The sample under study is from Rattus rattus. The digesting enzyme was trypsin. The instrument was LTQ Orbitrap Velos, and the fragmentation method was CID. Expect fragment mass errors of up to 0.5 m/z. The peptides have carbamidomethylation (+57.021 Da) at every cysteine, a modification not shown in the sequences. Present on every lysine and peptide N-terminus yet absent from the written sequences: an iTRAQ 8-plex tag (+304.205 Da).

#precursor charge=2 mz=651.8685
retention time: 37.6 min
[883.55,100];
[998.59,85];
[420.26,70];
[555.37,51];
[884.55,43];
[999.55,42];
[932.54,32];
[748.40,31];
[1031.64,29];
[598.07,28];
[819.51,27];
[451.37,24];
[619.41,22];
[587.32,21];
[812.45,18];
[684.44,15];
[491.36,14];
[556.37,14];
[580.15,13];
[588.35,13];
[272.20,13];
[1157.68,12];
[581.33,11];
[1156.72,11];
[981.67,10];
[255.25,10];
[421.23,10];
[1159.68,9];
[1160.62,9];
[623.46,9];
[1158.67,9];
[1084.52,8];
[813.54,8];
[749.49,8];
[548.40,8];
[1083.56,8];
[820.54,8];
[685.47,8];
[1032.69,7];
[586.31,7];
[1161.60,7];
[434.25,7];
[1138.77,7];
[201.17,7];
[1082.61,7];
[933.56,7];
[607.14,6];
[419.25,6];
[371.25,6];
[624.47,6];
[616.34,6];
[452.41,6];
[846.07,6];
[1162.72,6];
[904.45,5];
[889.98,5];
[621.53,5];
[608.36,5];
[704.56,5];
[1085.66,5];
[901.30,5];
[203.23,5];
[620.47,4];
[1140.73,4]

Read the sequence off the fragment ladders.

For precursor m/z 651.8685 and charge 2+: neutral mass 1301.722 Da.

Reading from the C-terminal end, the y series starts at water plus a proton (19.018):
y2 272.20: +253.18 = possibly P + R
y3 371.25: +99.05 = V
y5 555.37: +184.12 = possibly A + L/I, or P + S
y6 684.44: +129.07 = E
y7 812.45: +128.01 = Q
y8 883.55: +71.10 = A
Delta mass, final y ion to intact peptide (MH+): 419.18 = D with the terminal +304.21

The b series goes from the N-terminus, and its starting value is a proton (1.007):
b1 420.26: +419.25 = D with the terminal +304.21
b2 491.36: +71.10 = A
b3 619.41: +128.05 = Q
b4 748.40: +128.99 = E
b5 819.51: +71.11 = A
b6 932.54: +113.03 = L/I
b7 1031.64: +99.10 = V
Interval from the last b ion to the full peptide (MH+ less H2O): 253.08 = possibly P + R

Combined: DAQEALV{253.18}. These steps give only the mass of each gap. L = Leu or Ile.

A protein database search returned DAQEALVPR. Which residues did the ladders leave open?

PR accounts for the 253.18 gap (calc. 253.154).
Whole peptide: calculated 1301.725 Da, measured 1301.722.

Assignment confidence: confident, 99%
Annotated peaks: {"272.20": "y2", "371.25": "y3", "555.37": "y5", "684.44": "y6", "812.45": "y7", "883.55": "y8", "420.26": "b1", "491.36": "b2", "619.41": "b3", "748.40": "b4", "819.51": "b5", "932.54": "b6", "1031.64": "b7", "255.25": "y2-NH3", "904.45": "a6", "421.23": "b1+i", "556.37": "y5+i", "620.47": "b3+i", "685.47": "y6+i", "749.49": "b4+i", "813.54": "y7+i", "820.54": "b5+i", "884.55": "y8+i", "933.56": "b6+i", "1032.69": "b7+i"}